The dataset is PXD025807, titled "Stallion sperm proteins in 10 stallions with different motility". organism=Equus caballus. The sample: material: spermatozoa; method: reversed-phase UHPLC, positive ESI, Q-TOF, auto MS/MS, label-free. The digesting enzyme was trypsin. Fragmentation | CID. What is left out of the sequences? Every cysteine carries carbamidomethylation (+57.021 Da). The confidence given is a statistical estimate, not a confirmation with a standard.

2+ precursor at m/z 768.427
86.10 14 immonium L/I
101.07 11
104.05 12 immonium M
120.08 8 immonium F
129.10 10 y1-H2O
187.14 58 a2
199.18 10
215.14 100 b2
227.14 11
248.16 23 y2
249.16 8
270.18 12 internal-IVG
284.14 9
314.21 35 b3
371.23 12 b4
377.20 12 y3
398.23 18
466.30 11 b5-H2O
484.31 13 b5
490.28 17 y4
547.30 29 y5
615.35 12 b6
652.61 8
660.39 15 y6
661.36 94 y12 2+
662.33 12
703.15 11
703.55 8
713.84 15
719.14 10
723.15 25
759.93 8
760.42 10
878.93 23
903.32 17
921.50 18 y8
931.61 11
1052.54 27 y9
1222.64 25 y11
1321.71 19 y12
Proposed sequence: TIVGLMNFIGLETK
Assignment confidence: high, 99%
Modifications: none | Formula: C70H118N16O20S | Share of listed intensity explained: 72% | Bonds covered: 10 of 13 | Protein: Dpy-19 like 2 (DPY19L2, A0A3Q2GVU4) | Protein positions: 219-232 | Precursor neutral mass: 1534.839 Da